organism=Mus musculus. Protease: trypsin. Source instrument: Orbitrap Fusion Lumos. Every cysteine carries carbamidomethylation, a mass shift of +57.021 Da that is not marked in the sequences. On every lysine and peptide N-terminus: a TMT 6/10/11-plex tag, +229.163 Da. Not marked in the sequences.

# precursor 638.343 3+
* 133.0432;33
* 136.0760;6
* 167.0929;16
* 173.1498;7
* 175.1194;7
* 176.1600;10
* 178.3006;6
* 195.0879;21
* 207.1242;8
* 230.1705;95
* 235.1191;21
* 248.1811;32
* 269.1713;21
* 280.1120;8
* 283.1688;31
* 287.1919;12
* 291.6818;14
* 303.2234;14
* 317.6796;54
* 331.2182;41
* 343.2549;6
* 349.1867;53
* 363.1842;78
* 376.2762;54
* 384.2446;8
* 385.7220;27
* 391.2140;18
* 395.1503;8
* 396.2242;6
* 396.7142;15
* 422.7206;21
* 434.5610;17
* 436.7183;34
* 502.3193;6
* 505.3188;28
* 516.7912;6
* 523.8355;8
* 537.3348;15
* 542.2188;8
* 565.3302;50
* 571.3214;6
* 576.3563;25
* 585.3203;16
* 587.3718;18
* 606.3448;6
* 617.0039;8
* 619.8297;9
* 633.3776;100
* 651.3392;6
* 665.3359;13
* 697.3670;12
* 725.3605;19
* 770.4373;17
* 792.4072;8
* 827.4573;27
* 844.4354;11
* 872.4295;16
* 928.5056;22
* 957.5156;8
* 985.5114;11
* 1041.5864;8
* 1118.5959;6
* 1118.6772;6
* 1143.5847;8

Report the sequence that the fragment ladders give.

The neutral mass calculated from the precursor m/z 638.343 and charge 3+ is 1912.007 Da.

From the C-terminus, the y series, with water plus one proton (19.018) as its origin:
y1 376.2762: +357.2584 = K(+229.16)
y2 505.3188: +129.0426 = E
y3 576.3563: +71.0375 = A
y4 633.3776: +57.0213 = G
y5 770.4373: +137.0597 = H
y6 827.4573: +57.0200 = G
y7 928.5056: +101.0483 = T
y8 1041.5864: +113.0808 = L/I
The last y ion falls 871.43 short of MH+, which corresponds to an unresolved gap

The b series is read from the N-terminus and starts from a proton (1.007):
b1 331.2182: +330.2109 = T with the terminal +229.16
b3 565.3302: +234.1120 = possibly A + Y, or F + S, or H + P
b4 725.3605: +160.0303 = C(+57.02)
b5 872.4295: +147.0690 = F
b6 985.5114: +113.0819 = L/I
b8 1143.5847: +158.0733 = possibly A + S, or G + T

Putting the steps together: T<234.1120>CFLTGHGAEK. This is not a full sequence. L is written for L/I.

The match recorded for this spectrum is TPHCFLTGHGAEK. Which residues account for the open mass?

Gap 234.1120 -> PH (234.112)
The whole peptide comes to 1912.003 Da, against 1912.007 measured.

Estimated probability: 0.99
Assignments: 376.2762 is y1, 505.3188 is y2, 576.3563 is y3, 633.3776 is y4, 770.4373 is y5, 385.7220 is y5^2, 827.4573 is y6, 928.5056 is y7, 1041.5864 is y8, 331.2182 is b1, 565.3302 is b3, 283.1688 is b3^2, 725.3605 is b4, 363.1842 is b4^2, 872.4295 is b5, 436.7183 is b5^2, 985.5114 is b6, 1143.5847 is b8, 303.2234 is a1, 537.3348 is a3, 697.3670 is a4, 844.4354 is a5, 957.5156 is a6, 167.0929 is internal GH-CO, 195.0879 is internal GH, 207.1242 is internal PH-CO, 235.1191 is internal PH, 395.1503 is internal PHC, 542.2188 is internal PHCF, 133.0432 is imm(C(cam)), 230.1705 is whole tag